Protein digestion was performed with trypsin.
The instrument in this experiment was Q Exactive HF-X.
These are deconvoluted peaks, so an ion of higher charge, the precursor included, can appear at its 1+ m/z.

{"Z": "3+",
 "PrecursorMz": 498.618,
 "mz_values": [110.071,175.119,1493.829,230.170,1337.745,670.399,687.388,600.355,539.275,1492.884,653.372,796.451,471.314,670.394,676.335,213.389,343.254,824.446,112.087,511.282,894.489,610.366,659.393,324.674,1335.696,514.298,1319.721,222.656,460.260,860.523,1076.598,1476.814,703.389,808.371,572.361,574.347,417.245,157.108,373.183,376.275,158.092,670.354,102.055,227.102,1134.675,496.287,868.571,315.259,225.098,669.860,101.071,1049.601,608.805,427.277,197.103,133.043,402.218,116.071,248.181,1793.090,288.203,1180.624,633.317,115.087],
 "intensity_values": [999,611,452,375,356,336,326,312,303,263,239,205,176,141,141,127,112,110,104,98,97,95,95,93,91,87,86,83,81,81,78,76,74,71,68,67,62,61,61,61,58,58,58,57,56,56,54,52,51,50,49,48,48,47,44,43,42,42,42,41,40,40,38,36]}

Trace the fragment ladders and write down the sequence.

The 3+ precursor at m/z 498.618 corresponds to a neutral mass of 1492.832 Da.

y-ion series, C-terminus onward, starting at 19.018 (water plus a proton):
y1 175.119: +156.101 = R
y(n) 670.399: +495.280 = residues not identified by this step
y(n) 894.489: +224.090 = a mass that would fit H + S
Mass difference, last y ion to MH+: 599.35 = residues not identified by this step

b fragments, read from the N-terminus, starting with one proton (1.007):
b1 343.254: +342.247 = L/I with the terminal +229.16
b2 471.314: +128.060 = Q
b3 600.355: +129.041 = E
b4 687.388: +87.033 = S
b5 824.446: +137.058 = H
b(n) 1319.721: +495.275 = residues not identified by this step
Spacing between the final b ion and MH+ minus water: 156.11 = R

Sequence with mass gaps: [TMT6plex]-LQESH[gap 495.275]R. Any L could be I.

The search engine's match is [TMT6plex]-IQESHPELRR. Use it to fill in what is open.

495.275: PELR, 495.281 by calculation
Whole peptide: calculated 1492.831 Da, measured 1492.832.

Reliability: very high
Assignments:
y1: 175.119
y3(2+): 222.656
y5: 670.399
y7: 894.489
b1: 343.254
b2: 471.314
b3: 600.355
b4: 687.388
b5: 824.446
b9: 1319.721
y1-18: 157.108
y1-17: 158.092
y3-17: 427.277
y5-17: 653.372
b4-17: 670.354
a1: 315.259
a3: 572.361
a4: 659.393
a5: 796.451
prec: 1493.829
int SH-28: 197.103
int SH: 225.098
int PE: 227.102
int PELR: 496.287
immonium Q: 101.071
immonium E: 102.055
immonium H: 110.071
immonium R-17: 112.087
cleaved tag: 230.170